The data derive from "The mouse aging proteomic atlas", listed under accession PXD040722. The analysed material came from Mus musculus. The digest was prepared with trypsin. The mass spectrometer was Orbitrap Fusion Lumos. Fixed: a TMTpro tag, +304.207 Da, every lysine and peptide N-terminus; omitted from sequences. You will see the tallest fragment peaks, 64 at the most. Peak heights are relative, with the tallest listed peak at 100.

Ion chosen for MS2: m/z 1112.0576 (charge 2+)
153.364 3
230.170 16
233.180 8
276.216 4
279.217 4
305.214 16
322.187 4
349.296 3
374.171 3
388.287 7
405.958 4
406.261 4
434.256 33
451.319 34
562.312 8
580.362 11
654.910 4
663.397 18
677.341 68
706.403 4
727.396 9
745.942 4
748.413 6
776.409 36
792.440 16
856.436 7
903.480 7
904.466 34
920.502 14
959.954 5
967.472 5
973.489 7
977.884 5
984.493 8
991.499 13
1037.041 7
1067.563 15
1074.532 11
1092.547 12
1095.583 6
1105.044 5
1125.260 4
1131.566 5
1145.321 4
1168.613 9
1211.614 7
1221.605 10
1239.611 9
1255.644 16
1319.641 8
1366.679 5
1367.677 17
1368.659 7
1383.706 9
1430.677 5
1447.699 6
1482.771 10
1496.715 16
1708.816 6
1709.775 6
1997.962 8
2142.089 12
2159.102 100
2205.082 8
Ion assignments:
y1 +K	451.32
y2 +E	580.36
y3 +M[Oxidation]	727.40
y4 +E	856.44
y5 +Q	984.49
y6 +F	1131.57
y8 +ST	1319.64
y9 +Q	1447.70
b1 +E	434.26
b2 +Q	562.31
b3 +D	677.34
b4 +V	776.41
b5 +Q	904.47
b6 +S	991.50
b7 +T	1092.55
b8 +F	1239.61
b9 +Q	1367.68
b10 +E	1496.72
y3-CH4SO	663.40
y4-CH4SO	792.44
y5-CH4SO	920.50
y5-NH3	967.47
y6-CH4SO	1067.56
y7-CH4SO	1168.61
y8-CH4SO	1255.64
y9-CH4SO	1383.71
y9-NH3	1430.68
y10-CH4SO	1482.77
b6-H2O	973.49
b7-H2O	1074.53
b8-H2O	1221.61
a1	406.26
a4	748.41
a8	1211.61
whole tag	305.21
Best hit: EQDVQSTFQEM[Oxidation]EK
Confidence: almost certain, 99%
Mods: oxidation on M11 | Formula: C82[13C]14H153N19[15N]4O34S | Error: -0.7 ppm | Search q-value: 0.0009 | Order taken from the database: none